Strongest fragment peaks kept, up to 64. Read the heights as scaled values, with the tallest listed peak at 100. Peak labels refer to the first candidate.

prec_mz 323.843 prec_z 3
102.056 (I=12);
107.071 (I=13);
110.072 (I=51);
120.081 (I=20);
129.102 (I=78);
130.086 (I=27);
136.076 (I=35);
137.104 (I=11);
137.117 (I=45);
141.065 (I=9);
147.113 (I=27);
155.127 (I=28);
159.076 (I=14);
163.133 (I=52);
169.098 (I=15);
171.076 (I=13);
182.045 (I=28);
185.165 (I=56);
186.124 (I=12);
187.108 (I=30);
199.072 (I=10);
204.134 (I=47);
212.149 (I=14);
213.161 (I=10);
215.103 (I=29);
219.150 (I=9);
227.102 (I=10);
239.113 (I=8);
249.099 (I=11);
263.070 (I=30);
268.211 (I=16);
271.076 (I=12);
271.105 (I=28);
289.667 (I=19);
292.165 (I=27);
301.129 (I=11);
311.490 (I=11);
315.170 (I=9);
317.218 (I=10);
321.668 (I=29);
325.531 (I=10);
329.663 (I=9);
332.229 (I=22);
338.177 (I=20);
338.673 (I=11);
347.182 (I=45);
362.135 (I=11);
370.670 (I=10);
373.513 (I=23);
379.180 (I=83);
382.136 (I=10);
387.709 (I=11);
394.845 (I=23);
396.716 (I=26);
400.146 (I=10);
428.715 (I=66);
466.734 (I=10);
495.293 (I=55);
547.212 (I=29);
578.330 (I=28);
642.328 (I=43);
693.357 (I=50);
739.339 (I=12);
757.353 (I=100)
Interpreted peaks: {"147.11": "y1 +K", "204.13": "y2 +G", "332.23": "y3 +K", "495.29": "y4 +Y", "642.33": "y5 +M(+15.99)", "321.67": "y5 2+", "757.35": "y6 +D", "379.18": "y6 2+", "428.72": "y7 2+ +V", "213.16": "b2 +IV", "129.10": "y1-H2O", "130.09": "y1-NH3", "186.12": "y2-H2O", "187.11": "y2-NH3", "578.33": "y5-CH4SO", "289.67": "y5-CH4SO 2+", "693.36": "y6-CH4SO", "739.34": "y6-H2O", "347.18": "y6-CH4SO 2+", "370.67": "y6-NH3 2+", "396.72": "y7-CH4SO 2+", "185.17": "a2", "362.14": "int. VDM(+15.99)", "136.08": "imm. Y"}
Hits:
#1 IVDM(+15.99)YKGK - very high
Residues the ladder does not order: none

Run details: The biological source of the sample is Homo sapiens. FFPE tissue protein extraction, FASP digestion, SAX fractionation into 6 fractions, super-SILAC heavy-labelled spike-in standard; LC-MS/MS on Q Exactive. Experimental condition: material: prostate tissue, FFPE radical prostatectomy; extract: whole cell protein extract, FASP digest; method: super-SILAC spike-in, SAX fractionation, Q Exactive. Protein digestion was performed with trypsin. Fragmentation method: HCD.